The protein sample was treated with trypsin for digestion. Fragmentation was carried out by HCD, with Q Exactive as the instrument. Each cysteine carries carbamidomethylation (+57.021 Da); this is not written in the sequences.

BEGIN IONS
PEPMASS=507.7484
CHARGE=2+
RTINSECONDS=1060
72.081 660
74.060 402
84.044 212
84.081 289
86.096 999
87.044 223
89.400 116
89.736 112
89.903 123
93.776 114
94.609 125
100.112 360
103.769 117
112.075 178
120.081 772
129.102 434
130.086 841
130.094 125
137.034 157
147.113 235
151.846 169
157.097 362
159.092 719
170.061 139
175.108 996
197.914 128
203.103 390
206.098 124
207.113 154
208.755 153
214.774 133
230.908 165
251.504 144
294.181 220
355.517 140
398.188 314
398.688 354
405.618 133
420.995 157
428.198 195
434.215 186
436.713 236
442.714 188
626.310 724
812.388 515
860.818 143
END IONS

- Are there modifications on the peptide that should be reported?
  None to report.

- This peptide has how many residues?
  9 residues in total.

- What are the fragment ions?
  a1 = 74.06; imm. K-NH3 = 84.08; imm. F = 120.08; y1-H2O = 129.10; y1-NH3 = 130.09; y1 = 147.11; imm. W = 159.09; a2 = 175.11; b2 = 203.10; y2 = 294.18; y7-NH3²⁺ = 398.19; b4-H2O = 428.20; y6 = 626.31; y7 = 812.39

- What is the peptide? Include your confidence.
  1. TTWGSTSFK: good